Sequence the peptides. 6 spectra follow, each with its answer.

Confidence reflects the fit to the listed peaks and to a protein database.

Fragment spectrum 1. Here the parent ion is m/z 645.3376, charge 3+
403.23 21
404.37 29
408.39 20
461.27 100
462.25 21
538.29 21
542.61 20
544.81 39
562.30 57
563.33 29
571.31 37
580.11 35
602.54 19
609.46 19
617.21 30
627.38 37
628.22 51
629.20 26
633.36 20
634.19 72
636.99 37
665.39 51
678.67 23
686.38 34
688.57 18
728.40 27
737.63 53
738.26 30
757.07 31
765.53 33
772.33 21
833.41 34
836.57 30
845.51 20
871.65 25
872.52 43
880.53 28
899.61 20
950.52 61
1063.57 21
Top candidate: STTLANTWIIGDVTGGTAR - 0.90
Peaks accounted for: 403.23 is b4; 404.37 is y4; 408.39 is y9-H2O++; 461.27 is y5; 462.25 is y5 iso1; 562.30 is y6; 580.11 is b11++; 728.40 is b14-H2O++; 737.63 is b14++; 757.07 is b15-H2O++; 833.41 is y9; 871.65 is b18-H2O++; 880.53 is b18++

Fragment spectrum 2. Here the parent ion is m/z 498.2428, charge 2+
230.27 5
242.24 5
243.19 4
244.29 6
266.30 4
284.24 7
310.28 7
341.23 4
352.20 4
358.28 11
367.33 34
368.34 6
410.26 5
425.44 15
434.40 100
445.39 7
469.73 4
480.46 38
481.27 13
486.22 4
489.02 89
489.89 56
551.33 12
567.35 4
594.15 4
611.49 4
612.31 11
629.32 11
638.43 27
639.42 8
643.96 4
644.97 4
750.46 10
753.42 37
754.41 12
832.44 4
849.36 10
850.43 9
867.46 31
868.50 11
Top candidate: GANDSALGYK - 0.99
Peaks accounted for: 310.28 is y2; 341.23 is b4-NH3; 358.28 is b4; 367.33 is y3; 368.34 is y3 iso1; 425.44 is y8-H2O++; 434.40 is y8++; 445.39 is b5; 480.46 is y4; 481.27 is y4 iso1; 489.02 is p-H2O++; 551.33 is y5; 611.49 is b7-H2O; 612.31 is b7-NH3; 629.32 is b7; 638.43 is y6; 639.42 is y6 iso1; 753.42 is y7; 754.41 is y7 iso1; 832.44 is b9-NH3; 849.36 is b9; 867.46 is y8; 868.50 is y8 iso1

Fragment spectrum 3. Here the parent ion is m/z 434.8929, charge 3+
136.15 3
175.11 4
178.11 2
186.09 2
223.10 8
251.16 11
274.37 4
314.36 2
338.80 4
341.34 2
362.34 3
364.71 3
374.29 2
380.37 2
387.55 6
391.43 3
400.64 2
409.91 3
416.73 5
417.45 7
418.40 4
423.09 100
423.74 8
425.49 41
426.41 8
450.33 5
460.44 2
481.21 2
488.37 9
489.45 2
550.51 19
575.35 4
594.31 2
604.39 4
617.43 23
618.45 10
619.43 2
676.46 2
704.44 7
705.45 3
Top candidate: ANSLVAATDANAGK - 0.90
Peaks accounted for: 338.80 is y7++; 364.71 is b8++; 374.29 is y8++; 409.91 is y9++; 460.44 is y5; 550.51 is b12++ or y12-H2O++; 575.35 is y6

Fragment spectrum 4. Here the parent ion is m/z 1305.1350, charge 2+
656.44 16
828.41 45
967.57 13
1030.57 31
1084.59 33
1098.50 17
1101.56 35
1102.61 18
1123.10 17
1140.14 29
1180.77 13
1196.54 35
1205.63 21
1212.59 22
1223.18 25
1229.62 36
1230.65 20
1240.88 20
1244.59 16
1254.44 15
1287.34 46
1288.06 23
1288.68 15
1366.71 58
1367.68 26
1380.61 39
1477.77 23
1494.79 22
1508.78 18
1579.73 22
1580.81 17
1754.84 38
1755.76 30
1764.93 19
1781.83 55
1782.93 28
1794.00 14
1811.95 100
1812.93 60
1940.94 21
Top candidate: ISIQINEGPYQHQASDTAYQFAK - 0.99
Peaks accounted for: 656.44 is y5; 828.41 is y7; 1030.57 is y9; 1084.59 is y19++; 1098.50 is b10-NH3; 1101.56 is y10; 1102.61 is y10 iso1; 1123.10 is b20++; 1212.59 is y11-NH3; 1229.62 is y11; 1230.65 is y11 iso1; 1366.71 is y12; 1367.68 is y12 iso1; 1380.61 is b12; 1477.77 is y13-NH3; 1494.79 is y13; 1508.78 is b13; 1579.73 is b14; 1580.81 is b14 iso1; 1754.84 is y15; 1755.76 is y15 iso1; 1764.93 is b16-NH3; 1781.83 is b16; 1782.93 is b16 iso1; 1794.00 is y16-H2O; 1811.95 is y16; 1812.93 is y16 iso1; 1940.94 is y17

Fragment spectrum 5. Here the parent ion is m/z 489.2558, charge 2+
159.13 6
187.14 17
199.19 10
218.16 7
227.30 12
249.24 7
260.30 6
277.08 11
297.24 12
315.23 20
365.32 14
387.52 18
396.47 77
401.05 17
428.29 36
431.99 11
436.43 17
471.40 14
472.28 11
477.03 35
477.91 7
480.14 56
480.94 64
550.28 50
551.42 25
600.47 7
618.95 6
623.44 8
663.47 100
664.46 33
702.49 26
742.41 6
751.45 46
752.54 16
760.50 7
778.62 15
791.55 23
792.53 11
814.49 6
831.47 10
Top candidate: DAQLNAFAK - 0.99
Peaks accounted for: 159.13 is a2; 187.14 is b2; 218.16 is y2; 297.24 is b3-H2O; 315.23 is b3; 365.32 is y3; 396.47 is y7++; 428.29 is b4; 431.99 is y8++; 436.43 is y4; 480.14 is p-H2O++; 550.28 is y5; 663.47 is y6; 664.46 is y6 iso1; 742.41 is b7-H2O; 760.50 is b7; 791.55 is y7; 792.53 is y7 iso1; 814.49 is b8-NH3; 831.47 is b8

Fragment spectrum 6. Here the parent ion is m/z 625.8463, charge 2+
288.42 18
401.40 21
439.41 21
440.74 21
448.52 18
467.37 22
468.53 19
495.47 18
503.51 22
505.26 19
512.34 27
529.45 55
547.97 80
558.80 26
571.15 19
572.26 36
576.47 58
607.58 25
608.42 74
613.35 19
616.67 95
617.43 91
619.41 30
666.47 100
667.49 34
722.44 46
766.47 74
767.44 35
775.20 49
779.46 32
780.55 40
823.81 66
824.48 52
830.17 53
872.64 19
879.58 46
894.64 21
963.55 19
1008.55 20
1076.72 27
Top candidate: VGAEDIHQLLR - 0.99
Peaks accounted for: 288.42 is y2; 401.40 is y3; 503.51 is y8-H2O++; 512.34 is y8++ or y4-NH3; 529.45 is y4; 547.97 is y9++; 576.47 is y10++; 616.67 is p-H2O++; 666.47 is y5; 667.49 is y5 iso1; 722.44 is b7; 779.46 is y6; 894.64 is y7; 963.55 is b9; 1076.72 is b10

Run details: Species in the dataset: Bathymodiolus thermophilus and Bathymodiolus azoricus. Experimental condition: material: gill tissue. The peptides come from proteins digested with trypsin. Fragments were measured at unit resolution, so match them within 0.5 m/z.